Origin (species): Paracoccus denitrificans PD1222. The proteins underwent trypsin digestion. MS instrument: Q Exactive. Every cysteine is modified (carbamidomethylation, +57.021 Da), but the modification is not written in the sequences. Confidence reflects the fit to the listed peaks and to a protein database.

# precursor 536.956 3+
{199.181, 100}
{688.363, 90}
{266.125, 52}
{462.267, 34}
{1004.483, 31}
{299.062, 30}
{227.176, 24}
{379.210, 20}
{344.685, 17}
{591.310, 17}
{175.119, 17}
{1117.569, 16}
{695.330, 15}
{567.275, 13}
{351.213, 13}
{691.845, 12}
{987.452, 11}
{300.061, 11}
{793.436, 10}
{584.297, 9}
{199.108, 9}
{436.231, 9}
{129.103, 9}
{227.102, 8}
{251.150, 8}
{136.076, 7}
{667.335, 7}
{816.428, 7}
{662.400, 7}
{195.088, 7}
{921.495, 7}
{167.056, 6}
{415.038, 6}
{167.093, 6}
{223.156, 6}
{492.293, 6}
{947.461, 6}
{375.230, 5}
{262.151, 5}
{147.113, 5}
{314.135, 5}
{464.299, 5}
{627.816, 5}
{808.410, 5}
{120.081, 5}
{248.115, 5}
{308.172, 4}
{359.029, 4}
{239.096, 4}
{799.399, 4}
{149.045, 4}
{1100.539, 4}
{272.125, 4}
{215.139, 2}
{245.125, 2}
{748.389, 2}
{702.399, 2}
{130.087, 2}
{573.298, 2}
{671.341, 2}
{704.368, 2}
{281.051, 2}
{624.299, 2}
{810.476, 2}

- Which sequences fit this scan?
  LIAGHLGMQPESLSR
ID confidence: 99%

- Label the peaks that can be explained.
  - 175.119: y1 +R
- 262.151: y2 +S
- 462.267: y4 +SL
- 591.310: y5 +E
- 688.363: y6 +P
- 344.685: y6++
- 816.428: y7 +Q
- 947.461: y8 +M
- 1004.483: y9 +G
- 1117.569: y10 +L
- 627.816: y11++ +H
- 691.845: y13++ +AG
- 748.389: y14++ +I
- 227.176: b2 +LI
- 492.293: b5 +AGH
- 662.400: b7 +LG
- 793.436: b8 +M
- 921.495: b9 +Q
- 245.125: y2-NH3
- 573.298: y5-H2O
- 671.341: y6-NH3
- 799.399: y7-NH3
- 987.452: y9-NH3
- 1100.539: y10-NH3
- 199.181: a2
- 464.299: a5
- 167.093: internal GH-CO
- 195.088: internal GH
- 199.108: internal PE-CO
- 223.156: internal HL-CO
- 227.102: internal PE
- 251.150: internal HL
- 266.125: internal AGH
- 308.172: internal GHL
- 314.135: internal PES
- 379.210: internal IAGH